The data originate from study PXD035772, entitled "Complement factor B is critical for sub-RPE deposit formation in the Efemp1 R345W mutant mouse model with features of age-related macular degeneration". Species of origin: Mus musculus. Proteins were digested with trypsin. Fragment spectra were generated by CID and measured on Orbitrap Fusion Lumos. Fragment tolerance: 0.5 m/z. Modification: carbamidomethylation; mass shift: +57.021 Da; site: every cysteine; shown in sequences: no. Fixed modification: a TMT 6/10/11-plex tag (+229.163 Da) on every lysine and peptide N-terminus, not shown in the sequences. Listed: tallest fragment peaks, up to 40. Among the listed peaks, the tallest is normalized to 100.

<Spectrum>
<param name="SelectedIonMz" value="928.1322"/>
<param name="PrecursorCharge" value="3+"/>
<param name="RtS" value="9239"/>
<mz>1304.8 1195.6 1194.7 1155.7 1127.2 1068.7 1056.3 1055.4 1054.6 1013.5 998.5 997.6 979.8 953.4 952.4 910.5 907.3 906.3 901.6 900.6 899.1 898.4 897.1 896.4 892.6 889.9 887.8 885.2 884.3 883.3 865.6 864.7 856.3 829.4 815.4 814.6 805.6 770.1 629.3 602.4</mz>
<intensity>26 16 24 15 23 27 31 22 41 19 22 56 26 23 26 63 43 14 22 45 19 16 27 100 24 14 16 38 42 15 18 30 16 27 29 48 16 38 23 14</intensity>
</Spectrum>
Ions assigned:
y5+: 629.3
y7+: 829.4
y8+: 900.6
y9+: 997.6
y10+: 1054.6
y11+: 1155.7
b8+: 1194.7
b13++: 814.6
b14++: 864.7
b20++: 1127.2
b23++: 1304.8
b7-H2O+: 1013.5
b12-H2O++: 770.1
b15-H2O++: 884.3
b19-H2O++: 1068.7
y8+ isotope: 901.6
y9+ isotope: 998.5
y10+ isotope: 1055.4
b8+ isotope: 1195.6
Plausible peptides:
1. TNQLEDTYGM[Oxidation]SAATGPATVVQNLR [high, 90%]
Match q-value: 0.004
Taxon: Mus musculus
Observed mass: 2781.375 Da